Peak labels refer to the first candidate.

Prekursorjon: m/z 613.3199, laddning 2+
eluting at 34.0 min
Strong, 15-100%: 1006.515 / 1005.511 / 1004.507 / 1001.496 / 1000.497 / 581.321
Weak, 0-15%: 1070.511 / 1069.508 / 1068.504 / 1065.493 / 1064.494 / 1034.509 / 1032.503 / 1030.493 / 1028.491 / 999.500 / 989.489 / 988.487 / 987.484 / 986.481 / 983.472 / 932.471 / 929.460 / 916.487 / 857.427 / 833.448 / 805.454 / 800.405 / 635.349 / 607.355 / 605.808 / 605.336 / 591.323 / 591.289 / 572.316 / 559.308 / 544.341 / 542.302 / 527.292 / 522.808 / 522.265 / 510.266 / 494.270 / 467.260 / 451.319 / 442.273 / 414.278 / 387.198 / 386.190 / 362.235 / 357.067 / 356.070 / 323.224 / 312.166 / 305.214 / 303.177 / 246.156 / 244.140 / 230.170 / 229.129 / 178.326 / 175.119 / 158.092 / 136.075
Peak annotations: {"y1 +R": 175.119, "y2 +A": 246.156, "y5 +PTM[+15.9949]": 591.289, "b1 +[+304.2071]-G": 362.235, "b2 +C[+57.0215]": 522.265, "b3 +I": 635.349, "b5 +PT": 833.448, "y1-NH3": 158.092, "y2-NH3": 229.129, "y5-CH4SO": 527.292, "y7-CH4SO": 800.405, "b6-CH4SO": 916.487, "a2": 494.270, "a3": 607.355, "a5": 805.454, "parent-CH4SO 2+": 581.321, "intact tag": 305.214}
Potential peptides:
  [+304.2071]-GC[+57.0215]IPTM[+15.9949]AR (prob. 90%)
Molecular formula: C44[13C]7H89N13[15N]2O15S2
Precursor error: -2.2 ppm
Intensity explained: 43%
Backbone bonds with an ion: 6 of 7

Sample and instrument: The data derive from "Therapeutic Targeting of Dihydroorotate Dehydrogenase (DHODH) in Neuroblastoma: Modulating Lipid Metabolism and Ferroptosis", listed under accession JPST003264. The biological source of the sample is Homo sapiens. Recorded for this sample: strain: SK-N-BE(2)C; material: cells; medium: DMEM with 10% fetal bovine serum; mixed conditions: Regorafenib vs DMSO vehicle, DHODH shRNA knockdown vs LacZ control; fraction: fraction 7. Digest: trypsin. The instrument was Orbitrap Fusion Lumos, and the fragmentation method was HCD.